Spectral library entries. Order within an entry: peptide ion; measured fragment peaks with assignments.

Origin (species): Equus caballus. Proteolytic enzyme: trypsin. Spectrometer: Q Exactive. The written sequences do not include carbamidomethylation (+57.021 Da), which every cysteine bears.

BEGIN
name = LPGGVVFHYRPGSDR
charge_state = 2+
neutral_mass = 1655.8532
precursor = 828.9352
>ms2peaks
[130.098, 2.6]
[136.076, 3.5] imm Y
[138.055, 13.9]
[155.082, 4.9] internal PG
[157.109, 4.4] y1-18
[158.093, 6.6] y1-17
[168.066, 3.7]
[175.119, 100.0] y1
[183.150, 9.4] a2
[204.087, 3.0]
[211.144, 4.7] b2
[212.103, 13.7] internal PGG
[214.119, 2.7] internal GGV
[229.130, 2.9]
[244.166, 1.8]
[250.155, 2.7] b3-18
[283.176, 15.9]
[297.193, 2.9] a4
[311.172, 22.3] internal PGGV
[325.187, 6.1] b4
[382.245, 3.7]
[396.261, 11.7] a5
[410.240, 10.1] internal PGGVV
[424.255, 9.1] b5
[495.330, 4.9] a6
[513.243, 5.0] y5-18
[523.325, 3.9] b6
[531.253, 23.8] y5
[557.307, 4.2] internal PGGVVF
[670.325, 3.9] y6-17
[676.306, 2.8]
[694.369, 3.5]
[721.326, 3.2]
[751.336, 2.7]
[790.380, 3.5]
[807.456, 5.6] b8
[833.392, 9.7] y7-17
[960.430, 2.5]
[970.443, 9.2] y8-17
[1074.508, 4.4]
[1117.520, 10.5] y9-17
[1126.615, 4.1] b10
[1216.589, 6.0] y10-17
[1369.657, 3.2]
[1386.691, 2.7]
[1429.691, 4.8] y13-17
[1465.727, 2.8] b14-17
[1482.751, 21.1] b14
[1500.752, 3.2]
[1543.769, 3.2] y14
[1638.856, 5.5]
END
Assignment confidence: 0.99